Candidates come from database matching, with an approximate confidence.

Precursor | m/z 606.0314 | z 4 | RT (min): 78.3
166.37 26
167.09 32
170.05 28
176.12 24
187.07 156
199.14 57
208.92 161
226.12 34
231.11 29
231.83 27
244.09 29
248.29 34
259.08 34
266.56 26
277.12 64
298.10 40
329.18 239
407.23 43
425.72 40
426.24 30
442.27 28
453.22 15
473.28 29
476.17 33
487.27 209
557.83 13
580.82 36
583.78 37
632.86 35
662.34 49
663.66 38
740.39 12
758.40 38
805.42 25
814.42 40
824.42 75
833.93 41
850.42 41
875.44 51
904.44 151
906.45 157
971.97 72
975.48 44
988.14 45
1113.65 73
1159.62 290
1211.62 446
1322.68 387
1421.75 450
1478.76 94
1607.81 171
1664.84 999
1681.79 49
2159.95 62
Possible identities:
* YAKRAFVHWYVGEGM[Oxidation]EEGEF [good, 90%]
Modified residues: oxidation on M15
Theoretical neutral mass: 2420.0896 Da
Mass error: +2.9 ppm
Bond coverage: 8 of 19
Measured neutral mass: 2420.096 Da
Residues whose order the peaks leave open: Y1-H8, E16-F20
Labelled peaks: int(GE) at 187.07, int(GEG) at 244.09, y2-H2O at 277.12, b8^2+ at 487.27, b14-NH3^2+ at 824.42, b15^2+ at 906.45, b9 at 1159.62, b10 at 1322.68, b11 at 1421.75, b12 at 1478.76, b13 at 1607.81, b14 at 1664.84

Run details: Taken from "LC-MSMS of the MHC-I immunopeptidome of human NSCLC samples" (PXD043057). Sampled organism(s): Homo sapiens. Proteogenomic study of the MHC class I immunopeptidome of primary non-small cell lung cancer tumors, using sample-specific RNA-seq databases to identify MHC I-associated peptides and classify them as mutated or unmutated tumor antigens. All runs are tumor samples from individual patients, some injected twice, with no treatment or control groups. Frozen tumor tissue homogenized in CHAPS lysis buffer; MHC I complexes immunoprecipitated with W6/32 antibody beads, acid-eluted, peptides desalted on C18 stage tips; label-free nanoLC-MS/MS (C18, positive mode) on Q Exactive HF or Orbitrap Exploris 480. The sample: material: lung tumor tissue; clinical group: non-small cell lung carcinoma; extract: MHC class I immunoprecipitation (W6/32), eluted peptides. Digestion: none; peptides measured without protease treatment.